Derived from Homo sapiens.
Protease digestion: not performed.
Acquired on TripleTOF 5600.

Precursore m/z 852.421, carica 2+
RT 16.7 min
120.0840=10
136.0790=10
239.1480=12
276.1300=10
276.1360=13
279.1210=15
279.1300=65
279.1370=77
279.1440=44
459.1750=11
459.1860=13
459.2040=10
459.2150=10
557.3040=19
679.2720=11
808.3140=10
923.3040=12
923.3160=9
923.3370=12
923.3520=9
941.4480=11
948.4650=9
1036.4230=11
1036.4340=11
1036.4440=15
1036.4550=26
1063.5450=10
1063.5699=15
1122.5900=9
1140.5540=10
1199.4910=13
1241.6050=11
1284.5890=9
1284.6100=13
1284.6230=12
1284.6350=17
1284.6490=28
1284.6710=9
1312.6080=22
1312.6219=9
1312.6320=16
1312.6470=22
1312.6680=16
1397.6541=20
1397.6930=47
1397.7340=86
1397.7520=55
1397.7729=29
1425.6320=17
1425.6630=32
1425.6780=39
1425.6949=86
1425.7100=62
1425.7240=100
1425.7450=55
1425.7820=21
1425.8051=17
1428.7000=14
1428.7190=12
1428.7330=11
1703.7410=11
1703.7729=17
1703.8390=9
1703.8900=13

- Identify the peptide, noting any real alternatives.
  * FQTTYGSRAQTALPY: 0.99

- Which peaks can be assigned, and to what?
  y_2 at 279.1370 | b_13 at 1425.7100 | a_12 at 1284.6350 | b_12 at 1312.6320 | b_2 at 276.1360 | y_13 at 1428.7190 | b_11 at 1241.6050 | b_8 at 941.4480 | b_10 at 1140.5540 | imm. F at 120.0840 | y_10 at 1063.5450 | imm. Y at 136.0790 | parent at 1703.8390

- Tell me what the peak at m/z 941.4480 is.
  The peak at m/z 941.4480 belongs to b_8, i.e. the first 8 residues (FQTTYGSR), charge 1+.